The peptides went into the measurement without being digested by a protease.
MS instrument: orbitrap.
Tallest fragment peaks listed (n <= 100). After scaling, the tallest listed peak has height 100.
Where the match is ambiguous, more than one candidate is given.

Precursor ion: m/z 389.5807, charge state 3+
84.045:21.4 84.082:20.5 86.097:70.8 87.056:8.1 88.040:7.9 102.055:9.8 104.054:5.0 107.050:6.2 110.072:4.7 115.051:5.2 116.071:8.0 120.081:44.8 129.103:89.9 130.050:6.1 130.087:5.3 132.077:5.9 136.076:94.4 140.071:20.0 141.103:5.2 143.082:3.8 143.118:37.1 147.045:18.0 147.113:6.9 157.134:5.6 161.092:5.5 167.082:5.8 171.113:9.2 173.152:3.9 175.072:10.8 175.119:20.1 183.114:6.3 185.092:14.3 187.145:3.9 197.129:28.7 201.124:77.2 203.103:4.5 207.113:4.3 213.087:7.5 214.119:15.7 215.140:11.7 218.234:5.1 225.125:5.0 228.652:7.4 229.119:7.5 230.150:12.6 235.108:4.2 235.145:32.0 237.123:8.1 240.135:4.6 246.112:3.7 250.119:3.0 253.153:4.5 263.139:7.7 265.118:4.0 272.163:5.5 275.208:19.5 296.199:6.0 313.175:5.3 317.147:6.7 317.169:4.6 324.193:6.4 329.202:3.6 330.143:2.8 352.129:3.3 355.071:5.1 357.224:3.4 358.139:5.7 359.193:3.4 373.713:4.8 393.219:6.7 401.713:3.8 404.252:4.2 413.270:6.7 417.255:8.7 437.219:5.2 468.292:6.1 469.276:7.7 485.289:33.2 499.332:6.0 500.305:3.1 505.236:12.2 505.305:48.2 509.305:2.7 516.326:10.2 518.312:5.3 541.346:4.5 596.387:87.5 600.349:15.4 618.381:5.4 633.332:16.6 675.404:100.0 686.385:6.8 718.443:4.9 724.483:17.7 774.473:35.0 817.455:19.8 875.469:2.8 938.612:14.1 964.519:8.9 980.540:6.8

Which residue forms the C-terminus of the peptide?
Lysine, symbol K.

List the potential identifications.
DIITKPPVRK
Match confidence: near certain

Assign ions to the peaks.
147.113 is y1; 499.332 is y4; 596.387 is y5; 724.483 is y6; 413.270 is y7++; 938.612 is y8; 229.119 is b2; 129.103 is y1-H2O; 130.087 is y1-NH3; 324.193 is b3-H2O; 88.040 is a1; 201.124 is a2; 84.082 is K-NH3 immonium; 86.097 is L/I immonium